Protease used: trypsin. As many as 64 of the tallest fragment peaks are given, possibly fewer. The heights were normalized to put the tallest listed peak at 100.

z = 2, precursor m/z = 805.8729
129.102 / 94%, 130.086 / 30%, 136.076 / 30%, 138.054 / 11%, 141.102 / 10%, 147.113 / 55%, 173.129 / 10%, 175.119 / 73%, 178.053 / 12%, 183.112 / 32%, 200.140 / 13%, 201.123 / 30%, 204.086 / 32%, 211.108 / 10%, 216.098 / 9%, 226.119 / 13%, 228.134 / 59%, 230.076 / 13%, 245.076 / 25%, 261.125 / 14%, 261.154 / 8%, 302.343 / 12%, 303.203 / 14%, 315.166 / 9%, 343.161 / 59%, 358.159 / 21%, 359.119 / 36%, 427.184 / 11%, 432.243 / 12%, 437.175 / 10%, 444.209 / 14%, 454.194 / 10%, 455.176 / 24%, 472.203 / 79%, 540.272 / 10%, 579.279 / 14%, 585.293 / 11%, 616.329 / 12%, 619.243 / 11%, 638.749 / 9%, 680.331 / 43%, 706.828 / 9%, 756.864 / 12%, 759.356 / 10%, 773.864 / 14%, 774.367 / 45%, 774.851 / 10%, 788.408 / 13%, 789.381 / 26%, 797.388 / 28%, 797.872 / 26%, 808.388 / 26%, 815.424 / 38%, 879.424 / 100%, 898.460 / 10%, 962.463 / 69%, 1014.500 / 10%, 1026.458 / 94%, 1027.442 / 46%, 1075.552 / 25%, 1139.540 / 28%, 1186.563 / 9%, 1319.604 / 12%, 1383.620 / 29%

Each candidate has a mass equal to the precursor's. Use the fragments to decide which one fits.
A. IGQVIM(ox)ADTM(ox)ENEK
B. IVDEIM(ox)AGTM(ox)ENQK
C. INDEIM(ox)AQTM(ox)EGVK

Answer: C, INDEIM(ox)AQTM(ox)EGVK.

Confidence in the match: 99%
Identified fragments: 129.102 = y1-H2O, 130.086 = y1-NH3, 147.113 = y1, 200.140 = a2, 211.108 = b2-NH3, 228.134 = b2, 230.076 = internal ND, 245.076 = internal DE, 261.125 = internal IM(ox), 303.203 = y3, 315.166 = a3, 343.161 = b3, 358.159 = internal DEI, 359.119 = internal NDE, 432.243 = y4, 444.209 = a4, 454.194 = b4-H2O, 455.176 = b4-NH3, 472.203 = b4, 579.279 = y5, 585.293 = b5, 616.329 = y6-CH4SO, 680.331 = y6, 808.388 = y7, 815.424 = y8-CH4SO, 879.424 = y8, 962.463 = y9-CH4SO, 1026.458 = y9, 1139.540 = y10, 1383.620 = y12